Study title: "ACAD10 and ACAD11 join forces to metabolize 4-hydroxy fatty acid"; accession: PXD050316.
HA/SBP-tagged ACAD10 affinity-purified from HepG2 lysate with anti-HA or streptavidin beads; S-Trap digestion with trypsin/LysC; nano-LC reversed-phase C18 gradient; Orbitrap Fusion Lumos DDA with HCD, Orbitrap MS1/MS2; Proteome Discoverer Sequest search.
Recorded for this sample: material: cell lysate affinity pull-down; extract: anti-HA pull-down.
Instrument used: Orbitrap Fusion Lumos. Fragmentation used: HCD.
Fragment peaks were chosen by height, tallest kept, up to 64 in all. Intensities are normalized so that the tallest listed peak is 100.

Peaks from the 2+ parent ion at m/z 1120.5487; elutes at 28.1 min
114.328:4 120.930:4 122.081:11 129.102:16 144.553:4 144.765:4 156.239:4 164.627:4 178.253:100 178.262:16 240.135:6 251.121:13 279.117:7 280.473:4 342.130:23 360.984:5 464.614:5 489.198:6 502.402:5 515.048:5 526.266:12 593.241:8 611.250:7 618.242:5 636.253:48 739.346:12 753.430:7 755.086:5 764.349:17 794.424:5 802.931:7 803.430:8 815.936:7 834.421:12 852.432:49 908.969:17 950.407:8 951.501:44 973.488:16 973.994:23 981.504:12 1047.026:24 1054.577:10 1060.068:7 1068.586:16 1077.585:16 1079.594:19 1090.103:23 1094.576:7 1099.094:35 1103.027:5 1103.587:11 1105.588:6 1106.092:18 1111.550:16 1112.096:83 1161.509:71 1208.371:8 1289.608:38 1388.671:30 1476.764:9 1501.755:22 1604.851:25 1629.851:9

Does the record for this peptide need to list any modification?
No, none to report.

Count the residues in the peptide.
A total of 20 residues.

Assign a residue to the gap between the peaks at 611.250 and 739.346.
Measured gap 128.096 versus residue mass 128.095: a match to lysine (K).

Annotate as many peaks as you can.
y5: 636.253
y6: 764.349
y8: 950.407
y10: 1161.509
y11: 1289.608
y12: 1388.671
y13: 1501.755
y14: 1629.851
y18²⁺: 981.504
b2: 279.117
b6: 611.250
b7: 739.346
b8: 852.432
b9: 951.501
b10: 1079.594
b14: 1476.764
b15: 1604.851
b15²⁺: 802.931
b17²⁺: 908.969
b18²⁺: 973.488
b19²⁺: 1047.026
y5-H2O: 618.242
b6-H2O: 593.241
b8-H2O: 834.421
b15-NH3²⁺: 794.424
a2: 251.121
p-H2O²⁺: 1111.550
int. PDE: 342.130
int. PDEF: 489.198
int. PNGEK: 526.266
b15²⁺+i: 803.430
b18²⁺+i: 973.994

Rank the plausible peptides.
MFSSSAKIVKPNGEKPDEFE 0.99

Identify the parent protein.
Small ribosomal subunit protein eS7 (RPS7, P62081), residues 1 to 20.

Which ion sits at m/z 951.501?
Peak at m/z 951.501, assigned b9: the first 9 residues (MFSSSAKIV), charge 1+.

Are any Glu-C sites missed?
2: after E14 and E18.